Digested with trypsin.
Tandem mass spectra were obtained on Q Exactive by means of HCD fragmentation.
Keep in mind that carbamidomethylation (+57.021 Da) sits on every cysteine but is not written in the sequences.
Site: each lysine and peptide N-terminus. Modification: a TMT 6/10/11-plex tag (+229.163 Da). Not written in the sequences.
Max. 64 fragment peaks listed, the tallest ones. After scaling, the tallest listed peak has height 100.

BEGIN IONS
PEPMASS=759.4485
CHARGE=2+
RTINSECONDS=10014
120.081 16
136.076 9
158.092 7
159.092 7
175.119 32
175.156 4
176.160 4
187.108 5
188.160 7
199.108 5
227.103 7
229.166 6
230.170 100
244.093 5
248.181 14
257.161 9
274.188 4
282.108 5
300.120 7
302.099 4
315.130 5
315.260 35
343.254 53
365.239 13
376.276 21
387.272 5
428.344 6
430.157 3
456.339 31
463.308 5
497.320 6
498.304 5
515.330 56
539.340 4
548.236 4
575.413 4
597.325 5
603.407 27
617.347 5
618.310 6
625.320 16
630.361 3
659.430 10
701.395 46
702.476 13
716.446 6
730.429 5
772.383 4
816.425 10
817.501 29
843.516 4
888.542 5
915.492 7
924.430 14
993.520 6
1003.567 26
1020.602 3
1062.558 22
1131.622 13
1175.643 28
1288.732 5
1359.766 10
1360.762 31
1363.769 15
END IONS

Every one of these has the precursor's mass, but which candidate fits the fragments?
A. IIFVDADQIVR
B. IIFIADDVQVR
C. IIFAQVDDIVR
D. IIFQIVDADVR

Option A, IIFVDADQIVR. b and y ions that find a matching peak: 18 for A, 8 for B, 10 for C and 8 for D.

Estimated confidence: very high
Interpreted peaks: {"230.170": "tag ion", "515.330": "y_4+", "343.254": "b_1+", "701.395": "y_6+", "315.260": "a_1+", "175.119": "y_1+", "456.339": "b_2+", "817.501": "b_5+", "1175.643": "y_10+", "603.407": "b_3+", "1003.567": "b_7+", "1062.558": "y_9+", "120.081": "F immonium", "702.476": "b_4+", "1131.622": "b_8+", "816.425": "y_7+", "257.161": "y_2-NH3+", "158.092": "y_1-NH3+", "915.492": "y_8+", "428.344": "a_2+", "497.320": "y_4-H2O+", "315.130": "internal ADQ", "888.542": "b_6+", "498.304": "y_4-NH3+", "244.093": "internal DQ", "387.272": "y_3+", "575.413": "a_3+", "274.188": "y_2+", "302.099": "internal DAD", "630.361": "y_5+", "430.157": "internal DADQ"}